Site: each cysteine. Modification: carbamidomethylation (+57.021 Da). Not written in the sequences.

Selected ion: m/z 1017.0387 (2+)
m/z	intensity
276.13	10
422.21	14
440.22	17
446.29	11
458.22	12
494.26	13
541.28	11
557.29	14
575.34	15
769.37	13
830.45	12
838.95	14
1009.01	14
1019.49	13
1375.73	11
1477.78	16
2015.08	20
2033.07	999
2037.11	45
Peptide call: ELNTVTEVDKTDLESLVK
Confidence: probable
Mods: none
Theoretical neutral mass: 2032.0576 Da
Error: +2.6 ppm
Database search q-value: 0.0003
From protein: Prominin-1 (Prom1, O54990)
Residues: 342-359
Observed mass: 2032.063 Da
Residues whose order the peaks leave open: E1-N3, E7-L13, S15-K18
Fragment matches:
m/z 440.22: b4-H2O+
m/z 446.29: y4+
m/z 458.22: b4+
m/z 557.29: b5+
m/z 575.34: y5+
m/z 769.37: b7-H2O+
m/z 838.95: y15++
m/z 1375.73: y12+
m/z 2033.07: precursor+

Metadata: Sample: Mus musculus. Proteins were cut into peptides with trypsin. What were the spectra measured on? timsTOF Pro. These are deconvoluted peaks, so an ion of higher charge, the precursor included, can appear at its 1+ m/z.